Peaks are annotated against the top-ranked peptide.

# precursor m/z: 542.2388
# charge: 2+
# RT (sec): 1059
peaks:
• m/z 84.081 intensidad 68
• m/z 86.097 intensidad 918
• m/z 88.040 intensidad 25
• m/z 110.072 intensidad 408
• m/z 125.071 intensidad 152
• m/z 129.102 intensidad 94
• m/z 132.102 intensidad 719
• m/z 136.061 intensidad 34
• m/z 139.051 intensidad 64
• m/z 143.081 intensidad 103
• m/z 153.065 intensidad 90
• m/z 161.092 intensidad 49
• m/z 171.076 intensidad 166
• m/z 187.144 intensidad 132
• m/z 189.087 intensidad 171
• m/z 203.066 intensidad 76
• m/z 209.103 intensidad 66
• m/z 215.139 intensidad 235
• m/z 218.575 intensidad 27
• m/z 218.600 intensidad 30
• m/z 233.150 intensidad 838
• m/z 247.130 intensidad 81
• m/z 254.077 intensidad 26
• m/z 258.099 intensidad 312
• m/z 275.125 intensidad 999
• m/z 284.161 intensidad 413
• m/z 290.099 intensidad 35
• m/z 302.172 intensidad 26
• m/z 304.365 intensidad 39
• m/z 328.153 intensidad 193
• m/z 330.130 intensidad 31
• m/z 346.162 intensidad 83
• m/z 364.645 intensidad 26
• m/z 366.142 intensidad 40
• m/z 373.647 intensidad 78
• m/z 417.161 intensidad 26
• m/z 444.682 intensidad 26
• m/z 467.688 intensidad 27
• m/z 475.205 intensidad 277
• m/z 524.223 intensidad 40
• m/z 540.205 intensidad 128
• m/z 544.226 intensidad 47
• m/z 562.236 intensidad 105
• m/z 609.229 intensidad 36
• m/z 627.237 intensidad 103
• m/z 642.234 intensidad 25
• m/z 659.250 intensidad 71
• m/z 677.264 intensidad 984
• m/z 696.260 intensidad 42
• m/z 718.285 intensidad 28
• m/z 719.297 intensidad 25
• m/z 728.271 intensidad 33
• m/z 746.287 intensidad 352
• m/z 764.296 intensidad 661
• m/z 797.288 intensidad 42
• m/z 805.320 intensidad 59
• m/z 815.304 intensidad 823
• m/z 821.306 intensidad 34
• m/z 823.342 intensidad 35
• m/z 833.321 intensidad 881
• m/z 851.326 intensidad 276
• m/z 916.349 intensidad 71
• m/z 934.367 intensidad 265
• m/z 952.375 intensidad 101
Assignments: 132.102 y1 | 233.150 y2 | 275.125 b2 | 346.162 b3 | 475.205 b4 | 562.236 b5 | 677.264 b6 | 764.296 b7 | 851.326 b8 | 952.375 b9 | 215.139 y2-H2O | 302.172 y3-H2O | 328.153 b3-H2O | 544.226 b5-H2O | 659.250 b6-H2O | 330.130 b6-H2O^2+ | 746.287 b7-H2O | 373.647 b7-H2O^2+ | 833.321 b8-H2O | 417.161 b8-H2O^2+ | 934.367 b9-H2O | 467.688 b9-H2O^2+ | 247.130 a2 | 161.092 int. ST-CO | 171.076 int. ST-H2O | 189.087 int. ST | 203.066 int. SD | 209.103 int. HA | 290.099 int. SDS | 86.097 immonium L/I | 88.040 immonium D | 110.072 immonium H
ID: HHAESDSSTL - 99%
Calculated mass: 1082.4629 Da
Precursor error: +0.2 ppm
Share of listed intensity explained: 74%
Backbone bonds with an ion: 8 of 9
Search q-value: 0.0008
Residues the ladder does not order: none

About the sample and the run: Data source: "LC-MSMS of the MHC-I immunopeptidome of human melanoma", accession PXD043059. The sample was taken from Homo sapiens. The peptides were not produced by a protease digestion step. Instrument: orbitrap.